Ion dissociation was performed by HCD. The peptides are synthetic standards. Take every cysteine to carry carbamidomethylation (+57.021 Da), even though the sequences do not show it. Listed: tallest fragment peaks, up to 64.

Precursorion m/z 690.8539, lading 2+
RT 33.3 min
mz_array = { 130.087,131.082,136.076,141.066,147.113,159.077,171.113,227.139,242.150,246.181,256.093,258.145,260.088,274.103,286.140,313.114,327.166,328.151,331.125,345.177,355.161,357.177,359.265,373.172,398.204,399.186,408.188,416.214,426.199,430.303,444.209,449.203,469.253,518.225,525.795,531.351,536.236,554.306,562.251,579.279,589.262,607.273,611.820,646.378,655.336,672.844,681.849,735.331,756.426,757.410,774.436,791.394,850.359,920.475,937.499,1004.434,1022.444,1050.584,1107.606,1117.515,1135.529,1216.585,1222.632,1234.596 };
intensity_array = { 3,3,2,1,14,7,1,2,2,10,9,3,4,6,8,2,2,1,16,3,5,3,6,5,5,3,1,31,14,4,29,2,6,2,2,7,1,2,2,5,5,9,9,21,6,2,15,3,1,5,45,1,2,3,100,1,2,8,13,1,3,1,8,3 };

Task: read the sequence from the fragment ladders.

The neutral mass is 1379.693 Da for the 2+ precursor at m/z 690.8539.

With water plus a proton (19.018) as the starting point, the y ladder from the C-terminus reads:
y1 147.113: +128.095 = K
y2 246.181: +99.068 = V
y3 359.265: +113.084 = L/I
y4 430.303: +71.038 = A
y5 531.351: +101.048 = T
y6 646.378: +115.027 = D
y7 774.436: +128.058 = Q
y8 937.499: +163.063 = Y
y9 1050.584: +113.085 = L/I
y10 1107.606: +57.022 = G
y11 1222.632: +115.026 = D
Remaining mass between the last y ion and MH+: 158.07 = tentatively A + S, or G + T, order unknown

b-ion series, N-terminus onward, starting at 1.007 (a proton):
b2 159.077: +158.070 = tentatively A + S, or G + T, order unknown
b3 274.103: +115.026 = D
b4 331.125: +57.022 = G
b5 444.209: +113.084 = L/I
b6 607.273: +163.064 = Y
b7 735.331: +128.058 = Q
b8 850.359: +115.028 = D
b10 1022.444: +172.085 = tentatively A + T, order unknown
b11 1135.529: +113.085 = L/I
b12 1234.596: +99.067 = V
Remainder from the last b ion to MH+ minus water: 128.09 = K

Result: {158.070}DGLYQDTALVK, incomplete where a mass is shown. Mass does not tell L from I, so L stands for either.

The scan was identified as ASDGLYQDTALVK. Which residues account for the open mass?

AS accounts for the 158.070 gap (calc. 158.069).
Peptide mass: 1379.693 Da (calculated).

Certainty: high
Fragment assignments:
937.499 → y_8
774.436 → y_7
416.214 → a_5
444.209 → b_5
646.378 → y_6
331.125 → b_4
681.849 → p-H2O++
147.113 → y_1
426.199 → b_5-H2O
1107.606 → y_10
246.181 → y_2
611.820 → y_11++
607.273 → b_6
256.093 → b_3-H2O
1050.584 → y_9
1222.632 → y_11
286.140 → int DGL
531.351 → y_5
159.077 → b_2
469.253 → y_8++
359.265 → y_3
655.336 → y_12++
274.103 → b_3
589.262 → b_6-H2O
373.172 → int SDGL
757.410 → y_7-NH3
579.279 → a_6
430.303 → y_4
260.088 → int SDG
131.082 → a_2
735.331 → b_7
1234.596 → b_12
1135.529 → b_11
130.087 → y_1-NH3
920.475 → y_8-NH3
313.114 → b_4-H2O
525.795 → y_9++
449.203 → int DGLY
554.306 → y_10++
136.076 → immonium Y
1022.444 → b_10
850.359 → b_8
756.426 → y_7-H2O
141.066 → b_2-H2O
1216.585 → b_12-H2O
1117.515 → b_11-H2O
171.113 → int GL
1004.434 → b_10-H2O